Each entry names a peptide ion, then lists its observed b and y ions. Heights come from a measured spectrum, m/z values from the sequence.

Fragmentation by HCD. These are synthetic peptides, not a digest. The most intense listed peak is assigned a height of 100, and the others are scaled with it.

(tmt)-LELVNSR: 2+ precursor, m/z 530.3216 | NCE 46
175.1190	43	y1
262.1510	11	y2
343.2543	24	b1
376.1939	7	y3
472.2969	100	b2
475.2623	7	y4
585.3809	58	b3
588.3464	18	y5
684.4493	12	b4
717.3890	11	y6
798.4922	4	b5

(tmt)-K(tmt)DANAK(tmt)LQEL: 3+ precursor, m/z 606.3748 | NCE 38
132.1019	6	y1
261.1445	1	y2
294.2177	6	b1²⁺
351.7312	100	b2²⁺
387.2497	12	b3²⁺
389.2031	3	y3
430.2762	12	y5²⁺
444.2712	23	b4²⁺
465.7947	10	y6²⁺
479.7897	10	b5²⁺
587.4281	2	b1
658.4187	17	b6²⁺
702.4550	10	b2
714.9607	10	b7²⁺
778.9900	7	b8²⁺
843.5113	3	b9²⁺
859.5450	6	y5
887.5351	4	b4
930.5822	7	y6
958.5722	3	b5
1044.6251	4	y7
1115.6622	12	y8
1230.6891	3	y9

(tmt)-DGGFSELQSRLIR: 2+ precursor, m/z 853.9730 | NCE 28
175.1190	12	y1
345.1971	7	b1
401.2871	2	y3
557.3882	1	y4
606.3085	1	b4
653.8331	1	b10²⁺
681.8781	100	y12²⁺
693.3405	1	b5
766.9172	6	b12²⁺
885.5629	3	y7
935.4672	1	b7
1362.7488	2	y12
1532.8270	2	b12

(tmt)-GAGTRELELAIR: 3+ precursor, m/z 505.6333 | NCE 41
175.1190	100	y1
287.1917	9	b1
288.2030	9	y2
336.7032	15	b5²⁺
358.2288	16	b2
359.2401	25	y3
401.2245	10	b6²⁺
415.2502	28	b3
457.7665	11	b7²⁺
472.3242	46	y4
516.2979	18	b4
522.2878	99	b8²⁺
578.8298	54	b9²⁺
579.3355	33	y10²⁺
601.3668	43	y5
614.3484	42	b10²⁺
614.8541	36	y11²⁺
714.4509	31	y6
843.4935	28	y7
1043.5682	11	b8
1156.6523	7	b9
1157.6637	5	y10
1227.6895	3	b10
1228.7008	2	y11

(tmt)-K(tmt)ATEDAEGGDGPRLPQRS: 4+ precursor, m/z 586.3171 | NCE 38
106.0499	2	y1
244.1348	1	y4²⁺
262.1510	1	y2
294.2177	5	b1²⁺
329.7362	5	b2²⁺
380.2601	3	b3²⁺
444.7814	6	b4²⁺
455.7645	100	y8²⁺
487.2623	17	y4
502.2949	34	b5²⁺
537.8134	11	b6²⁺
570.2994	6	y11²⁺
581.6406	5	b13³⁺
587.4281	11	b1
600.3464	7	y5
602.3347	13	b7²⁺
619.3353	1	b14³⁺
630.8455	5	b8²⁺
634.8207	1	y12²⁺
659.3562	5	b9²⁺
670.3393	8	y13²⁺
694.3724	3	b16³⁺
716.8696	39	b10²⁺
727.8528	2	y14²⁺
745.3804	3	b11²⁺
793.9067	2	b12²⁺

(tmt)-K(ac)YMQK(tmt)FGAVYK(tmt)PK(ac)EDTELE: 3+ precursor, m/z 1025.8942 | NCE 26
148.0604	3	y1
261.1445	10	y2
400.2757	15	b1
590.3516	10	b5²⁺
663.8859	22	b6²⁺
692.3966	15	b7²⁺
727.9152	24	b8²⁺
735.3043	5	y6
777.4493	42	b9²⁺
822.4381	3	b4
858.9810	22	b10²⁺
1002.4626	54	y8
1037.6100	100	b11²⁺
1127.6222	8	y15²⁺
1235.7104	5	b14²⁺
1338.7034	8	y18²⁺
1359.7205	8	y9
1408.2690	5	b17²⁺
1522.7838	10	y10

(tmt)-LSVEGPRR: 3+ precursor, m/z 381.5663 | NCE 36
175.1190	64	y1
214.6400	5	y3²⁺
243.1508	87	y4²⁺
307.6721	2	y5²⁺
343.2543	38	b1
357.2063	3	y6²⁺
400.7223	18	y7²⁺
428.2728	3	y3
430.2863	100	b2
484.7899	5	b7²⁺
485.2943	12	y4
529.3547	39	b3
614.3369	6	y5
658.3973	15	b4
713.4053	2	y6
715.4188	5	b5
800.4373	7	y7

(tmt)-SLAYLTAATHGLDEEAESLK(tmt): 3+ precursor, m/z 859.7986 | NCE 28
376.2757	77	y1
489.3598	17	y2
576.3918	52	y3
629.8533	32	b10²⁺
658.3640	87	b11²⁺
705.4344	26	y4
714.9061	57	b12²⁺
728.8777	73	y11²⁺
772.4196	100	b13²⁺
776.4716	32	y5
777.4708	28	b5
779.4016	17	y12²⁺
836.9408	53	b14²⁺
850.4387	48	y14²⁺
901.4621	80	b15²⁺
905.5141	26	y6
936.9807	22	b16²⁺
1001.5020	57	b17²⁺
1020.5927	18	b8
1034.5568	28	y7
1101.5601	18	b19²⁺
1121.6404	31	b9
1149.5836	34	y8
1262.6677	18	y9
1319.6892	83	y10

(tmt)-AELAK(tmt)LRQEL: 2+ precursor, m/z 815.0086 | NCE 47
132.1019	2	y1
301.2073	53	b1
430.2499	100	b2
486.3181	11	b5²⁺
542.8602	3	b6²⁺
543.3340	46	b3
543.8453	2	y7²⁺
545.3042	13	y4
614.3711	41	b4
620.9107	4	b7²⁺
658.3882	8	y5
971.6290	2	b5
1015.6461	3	y6
1084.7130	3	b6
1086.6832	11	y7
1199.7673	7	y8
1328.8099	5	y9

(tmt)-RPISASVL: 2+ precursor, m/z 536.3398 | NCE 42
132.1019	23	y1
231.1703	14	y2
342.2237	22	b4²⁺
377.7423	27	b5²⁺
386.2713	27	b1
421.2583	100	b6²⁺
470.7925	14	b7²⁺
483.3241	2	b2
596.4081	2	b3
683.4402	7	b4
686.4083	2	y7
754.4773	11	b5
841.5093	33	b6
940.5778	2	b7